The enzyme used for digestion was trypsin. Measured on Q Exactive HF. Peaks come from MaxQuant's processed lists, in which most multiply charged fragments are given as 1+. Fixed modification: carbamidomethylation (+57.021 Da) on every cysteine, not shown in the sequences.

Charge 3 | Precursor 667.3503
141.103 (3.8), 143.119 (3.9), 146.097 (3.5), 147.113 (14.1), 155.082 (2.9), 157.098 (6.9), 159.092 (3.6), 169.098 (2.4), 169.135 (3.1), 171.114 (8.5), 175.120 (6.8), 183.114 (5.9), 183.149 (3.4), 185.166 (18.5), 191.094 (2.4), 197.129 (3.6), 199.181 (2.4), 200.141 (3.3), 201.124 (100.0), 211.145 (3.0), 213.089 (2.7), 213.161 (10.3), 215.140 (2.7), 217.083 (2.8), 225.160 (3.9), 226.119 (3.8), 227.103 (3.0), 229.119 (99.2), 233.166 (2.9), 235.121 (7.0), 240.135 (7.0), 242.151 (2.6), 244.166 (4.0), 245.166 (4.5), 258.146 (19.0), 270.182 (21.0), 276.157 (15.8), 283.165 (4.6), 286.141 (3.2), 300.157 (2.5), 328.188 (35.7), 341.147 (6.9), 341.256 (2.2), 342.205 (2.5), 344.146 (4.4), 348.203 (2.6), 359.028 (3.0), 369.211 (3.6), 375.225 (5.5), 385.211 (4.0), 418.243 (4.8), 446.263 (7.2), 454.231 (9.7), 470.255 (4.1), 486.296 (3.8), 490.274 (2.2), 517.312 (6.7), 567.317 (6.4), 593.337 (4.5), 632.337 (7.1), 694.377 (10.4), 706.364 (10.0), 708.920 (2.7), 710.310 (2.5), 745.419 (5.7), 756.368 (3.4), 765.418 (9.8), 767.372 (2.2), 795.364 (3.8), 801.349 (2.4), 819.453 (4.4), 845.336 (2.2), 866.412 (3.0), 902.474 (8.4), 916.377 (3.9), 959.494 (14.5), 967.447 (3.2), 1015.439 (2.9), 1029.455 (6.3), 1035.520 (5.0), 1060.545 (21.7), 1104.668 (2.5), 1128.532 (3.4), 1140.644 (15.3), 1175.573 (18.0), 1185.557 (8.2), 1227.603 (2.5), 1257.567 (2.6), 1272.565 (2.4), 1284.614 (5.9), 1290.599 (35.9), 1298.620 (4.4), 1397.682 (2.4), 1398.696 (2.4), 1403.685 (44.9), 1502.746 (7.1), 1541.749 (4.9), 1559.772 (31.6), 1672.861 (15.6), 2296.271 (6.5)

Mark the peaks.
ion	m/z
y(1) +K	147.113
y(2) +E	276.157
y(3) +V	375.225
y(4) +A	446.263
y(5) +F	593.337
y(6) +T	694.377
y(7) +A	765.418
y(8) +H	902.474
y(9) +G	959.494
y(10) +T	1060.545
y(11) +D	1175.573
y(12) +D	1290.599
y(13) +L	1403.685
y(14) +V	1502.746
y(15) +G	1559.772
y(16) +L	1672.861
b(2) +DL	229.119
b(3) +V	328.188
y(2)-18	258.146
a(2)	201.124
internal-LG-28	143.119
internal-GV	157.098
internal-LG	171.114
internal-LV-28	185.166
internal-LV	213.161
internal-DT	217.083
internal-VLG	270.182
internal-AVE	300.157
internal-LDD	344.146
internal-GVLD	385.211

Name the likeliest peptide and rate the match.
1. DLVLGVLDDTGHATFAVEK [almost certain, 99%]

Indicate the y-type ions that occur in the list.
y1, y2, y3, y4, y5, y6, y7, y8, y9, y10, y11, y12, y13, y14, y15 and y16.

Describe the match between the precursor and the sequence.
That is an error of +1.4 ppm, since the calculated m/z is 667.3494.

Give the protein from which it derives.
Ferritin-like domain-containing protein (SRIMR7_13695, A0ABY3Z0C8), residues 151 to 169.

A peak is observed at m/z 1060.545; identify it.
The peak at m/z 1060.545 is assigned to y(10), which represents the last 10 residues (TGHATFAVEK), charge 1+.